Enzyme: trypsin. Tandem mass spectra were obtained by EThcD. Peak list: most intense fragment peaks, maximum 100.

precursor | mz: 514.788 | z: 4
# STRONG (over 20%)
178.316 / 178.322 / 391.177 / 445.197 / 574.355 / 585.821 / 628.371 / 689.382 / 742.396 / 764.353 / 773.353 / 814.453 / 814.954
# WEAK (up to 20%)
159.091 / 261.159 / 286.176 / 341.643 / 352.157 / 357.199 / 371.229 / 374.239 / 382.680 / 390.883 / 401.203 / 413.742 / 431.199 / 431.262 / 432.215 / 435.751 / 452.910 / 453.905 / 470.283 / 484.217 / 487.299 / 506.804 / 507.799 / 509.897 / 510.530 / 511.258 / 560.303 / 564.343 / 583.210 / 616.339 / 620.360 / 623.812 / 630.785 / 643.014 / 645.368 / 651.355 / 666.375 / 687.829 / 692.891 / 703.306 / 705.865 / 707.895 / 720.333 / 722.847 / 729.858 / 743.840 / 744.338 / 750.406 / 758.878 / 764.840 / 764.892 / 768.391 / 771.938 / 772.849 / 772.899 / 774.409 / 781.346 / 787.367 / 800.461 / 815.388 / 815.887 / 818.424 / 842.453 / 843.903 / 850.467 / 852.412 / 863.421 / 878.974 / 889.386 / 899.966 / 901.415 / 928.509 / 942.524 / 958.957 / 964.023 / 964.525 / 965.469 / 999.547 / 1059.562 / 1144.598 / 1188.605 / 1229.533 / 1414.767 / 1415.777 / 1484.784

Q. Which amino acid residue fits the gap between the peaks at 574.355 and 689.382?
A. Taking the difference yields 115.027, in agreement with aspartate (D), residue mass 115.027.

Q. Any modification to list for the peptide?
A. Negative.

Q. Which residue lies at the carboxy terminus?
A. Lysine, K.

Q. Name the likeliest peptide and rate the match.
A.
1) IKDLSDEQIELLRGEVAK: confident

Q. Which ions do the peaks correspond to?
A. c3 = 374.239, b7^2+ = 401.203, y9^2+ = 507.799, precursor-NH3^4+ = 510.530, y10^2+ = 564.343, c5 = 574.355, z11^2+ = 620.360, y11^2+ = 628.371, c17^3+ = 643.014, c11^2+ = 651.355, c6 = 689.382, y12^2+ = 692.891, c12^2+ = 707.895, z13^2+ = 742.396, y13^2+ = 750.406, c14^2+ = 814.453, c14^2+ 13C = 814.954, c7 = 818.424, z15^2+ = 842.453, y15^2+ = 850.467, c15^2+ = 878.974, z16^2+ = 899.966, c16^2+ = 928.509, c17^2+ = 964.023, c17^2+ 13C = 964.525, c9 = 1059.562, c10 = 1188.605, c12 = 1414.767, c12 13C = 1415.777, z13+H = 1484.784

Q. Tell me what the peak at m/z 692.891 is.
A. The peak at m/z 692.891 is assigned to y12^2+, which represents the last 12 residues (EQIELLRGEVAK), charge 2+.

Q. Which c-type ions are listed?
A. c3, c5, c6, c7, c9, c10, c11, c12, c14, c15, c16 and c17.